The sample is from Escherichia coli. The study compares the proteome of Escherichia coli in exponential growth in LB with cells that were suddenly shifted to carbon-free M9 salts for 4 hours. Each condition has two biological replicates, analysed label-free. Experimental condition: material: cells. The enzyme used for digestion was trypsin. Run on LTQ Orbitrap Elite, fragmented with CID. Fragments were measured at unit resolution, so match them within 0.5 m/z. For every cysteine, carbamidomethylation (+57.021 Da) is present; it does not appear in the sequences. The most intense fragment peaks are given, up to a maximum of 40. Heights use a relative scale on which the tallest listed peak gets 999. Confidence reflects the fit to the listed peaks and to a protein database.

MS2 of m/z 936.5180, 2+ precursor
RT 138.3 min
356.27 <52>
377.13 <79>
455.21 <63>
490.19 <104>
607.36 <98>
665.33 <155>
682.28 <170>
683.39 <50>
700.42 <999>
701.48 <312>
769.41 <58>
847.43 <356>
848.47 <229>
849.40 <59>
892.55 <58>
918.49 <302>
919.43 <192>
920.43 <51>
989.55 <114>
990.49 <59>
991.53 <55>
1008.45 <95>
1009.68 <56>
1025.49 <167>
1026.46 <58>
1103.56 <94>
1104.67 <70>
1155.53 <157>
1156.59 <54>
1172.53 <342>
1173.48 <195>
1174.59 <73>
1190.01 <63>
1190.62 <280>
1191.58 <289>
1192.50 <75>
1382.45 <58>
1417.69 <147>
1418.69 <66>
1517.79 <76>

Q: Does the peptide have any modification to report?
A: None to report.

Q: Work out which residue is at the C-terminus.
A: R, that is, arginine.

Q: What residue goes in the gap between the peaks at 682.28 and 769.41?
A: The match is serine (S): gap 87.13, residue mass 87.03.

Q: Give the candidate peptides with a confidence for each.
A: GQAVVNISNAAFPILMAR
Certainty: 0.99

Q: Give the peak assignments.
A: 356.27 [b4], 377.13 [y3], 455.21 [b5], 490.19 [y4], 665.33 [b7-NH3], 682.28 [b7], 700.42 [y6], 701.48 [y6 M+1], 769.41 [b8], 847.43 [y7], 848.47 [y7 M+1], 918.49 [y8], 919.43 [y8 M+1], 989.55 [y9], 990.49 [y9 M+1], 1008.45 [b11-NH3], 1025.49 [b11], 1026.46 [b11 M+1], 1103.56 [y10], 1104.67 [y10 M+1], 1155.53 [b12-NH3], 1156.59 [b12-NH3 M+1], 1172.53 [b12], 1173.48 [b12 M+1], 1190.62 [y11], 1417.69 [y13], 1418.69 [y13 M+1]

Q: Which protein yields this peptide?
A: Putative lipoprotein AcfD homolog (yghJ, P0CK95), residues 487 to 504.